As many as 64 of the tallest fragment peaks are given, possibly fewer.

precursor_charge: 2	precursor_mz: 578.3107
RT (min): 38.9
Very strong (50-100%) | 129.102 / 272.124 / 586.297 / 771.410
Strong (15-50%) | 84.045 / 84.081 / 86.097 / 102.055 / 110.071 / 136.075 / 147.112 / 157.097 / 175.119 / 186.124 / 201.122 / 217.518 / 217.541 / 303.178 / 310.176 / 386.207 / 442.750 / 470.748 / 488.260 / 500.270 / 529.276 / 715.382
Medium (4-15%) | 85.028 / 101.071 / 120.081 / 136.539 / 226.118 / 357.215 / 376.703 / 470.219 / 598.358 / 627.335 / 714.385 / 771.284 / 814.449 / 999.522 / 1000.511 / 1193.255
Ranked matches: {"GVDIGKGPEQR": 0.99}
Elemental formula: C48H82N16O17; Monoisotopic mass: 1154.6044 Da; Backbone bonds with an ion: 8 of 10; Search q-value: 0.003; Organism: Mus musculus; Measured neutral mass: 1154.607 Da; Termini: one end was not made by the enzyme; Residues the ladder does not order: G1-V2, P8-E9
Assignments: {"771.410": "y7", "129.102": "a2", "272.124": "b3", "586.297": "y5", "86.097": "imm. L/I", "102.055": "imm. E", "175.119": "y1", "442.750": "y8^2", "157.097": "b2", "303.178": "y2", "84.081": "imm. K-NH3", "500.270": "y9^2", "186.124": "int GK", "386.207": "y7^2", "529.276": "y4", "84.045": "imm. E-H2O", "101.071": "imm. Q", "1000.511": "y9 isotope", "999.522": "y9", "714.385": "y6"}

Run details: The biological source of the sample is Mus musculus. The sample: material: testis; treatment: immunoprecipitation with anti-SPPL2c beads; extract: 0.5% DDM lysate, on-bead tryptic digest. Proteins were digested with trypsin. Which instrument? Q Exactive HF.